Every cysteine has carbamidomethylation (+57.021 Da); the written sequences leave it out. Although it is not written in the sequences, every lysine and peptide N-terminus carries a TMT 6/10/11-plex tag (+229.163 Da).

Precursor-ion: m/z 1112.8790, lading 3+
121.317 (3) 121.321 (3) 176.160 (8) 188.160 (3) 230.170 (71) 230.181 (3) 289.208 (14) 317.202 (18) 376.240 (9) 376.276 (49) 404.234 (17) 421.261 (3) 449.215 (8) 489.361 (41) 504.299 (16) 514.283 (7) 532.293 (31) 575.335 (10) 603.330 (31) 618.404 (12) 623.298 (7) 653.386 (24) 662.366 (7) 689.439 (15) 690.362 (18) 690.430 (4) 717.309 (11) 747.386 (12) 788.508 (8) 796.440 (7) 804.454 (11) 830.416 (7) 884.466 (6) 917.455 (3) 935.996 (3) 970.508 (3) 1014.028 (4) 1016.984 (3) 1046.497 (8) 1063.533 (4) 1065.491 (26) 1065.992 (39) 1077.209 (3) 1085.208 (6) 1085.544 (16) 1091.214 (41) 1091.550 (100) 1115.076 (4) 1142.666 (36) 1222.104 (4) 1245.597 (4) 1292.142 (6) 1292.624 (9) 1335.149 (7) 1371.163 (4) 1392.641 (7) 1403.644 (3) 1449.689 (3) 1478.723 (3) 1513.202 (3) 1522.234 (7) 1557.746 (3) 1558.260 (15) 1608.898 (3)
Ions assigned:
230.17 → cleaved tag
289.21 → a_1
317.20 → b_1
376.24 → a_2
376.28 → y_1
404.23 → b_2
489.36 → y_2
504.30 → a_3
514.28 → b_3-H2O
532.29 → b_3
575.34 → a_4
603.33 → b_4
618.40 → y_3
662.37 → a_5
689.44 → y_4
690.36 → b_5
747.39 → b_6
788.51 → y_5
804.45 → y_12^2
830.42 → b_7-CH4SO
884.47 → y_13^2
917.46 → b_8-CH4SO
970.51 → y_15^2
1014.03 → y_16^2
1046.50 → b_9-CH4SO
1091.55 → precursor-CH4SO^3
1142.67 → y_8
1222.10 → y_20^2
Likeliest peptide: SSQASGM[+15.9949]SEQ[+0.9840]ASATCPPRDPEQVAELK
Probability: 85%
Not ruled out: SSQASGM[+15.9949]SEQASATCPPRDPEQVAELK isolated at M+1 (prob. 5%)
Modified residues: oxidation on M7 and deamidation on Q10; Molecular formula: C131[13C]8H228N36[15N]2O52S2; Share of listed intensity explained: 65%; Backbone bonds with an ion: 17 of 26; Order taken from the database: S8-A11, A13-T14, P16-D19, P20-Q22

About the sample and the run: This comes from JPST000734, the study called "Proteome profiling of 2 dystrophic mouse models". Derived from Mus musculus. Proteins were digested with trypsin. Acquisition: HCD on Q Exactive.